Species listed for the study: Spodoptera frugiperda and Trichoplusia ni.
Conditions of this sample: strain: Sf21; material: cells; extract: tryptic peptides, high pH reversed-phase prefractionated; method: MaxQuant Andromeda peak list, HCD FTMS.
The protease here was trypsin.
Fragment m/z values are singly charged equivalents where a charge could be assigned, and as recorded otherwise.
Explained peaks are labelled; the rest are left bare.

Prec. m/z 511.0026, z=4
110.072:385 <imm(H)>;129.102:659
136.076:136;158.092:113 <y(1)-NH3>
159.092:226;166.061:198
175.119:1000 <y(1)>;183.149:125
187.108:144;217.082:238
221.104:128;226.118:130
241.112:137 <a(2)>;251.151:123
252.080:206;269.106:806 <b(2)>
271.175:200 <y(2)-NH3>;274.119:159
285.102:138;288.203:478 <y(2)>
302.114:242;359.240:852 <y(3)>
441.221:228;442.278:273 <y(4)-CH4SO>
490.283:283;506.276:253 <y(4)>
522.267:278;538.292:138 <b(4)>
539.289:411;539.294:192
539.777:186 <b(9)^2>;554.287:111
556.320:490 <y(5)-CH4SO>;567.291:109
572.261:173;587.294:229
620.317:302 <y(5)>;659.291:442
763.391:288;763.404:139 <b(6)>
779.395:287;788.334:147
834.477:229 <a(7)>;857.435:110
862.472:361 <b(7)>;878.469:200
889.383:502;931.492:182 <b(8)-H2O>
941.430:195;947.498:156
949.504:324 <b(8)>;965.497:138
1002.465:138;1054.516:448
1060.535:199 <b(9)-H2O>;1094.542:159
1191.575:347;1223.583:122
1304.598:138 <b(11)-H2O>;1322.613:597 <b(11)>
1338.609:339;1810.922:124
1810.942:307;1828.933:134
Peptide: MHLRPQVSEEDVNM[Oxidation]AIR (0.99)
Modified residues: oxidation on M14 | Elemental formula: C84H141N27O28S2 | Mass error: -3.3 ppm | Explained intensity: 45% | Precursor neutral mass: 2039.981 Da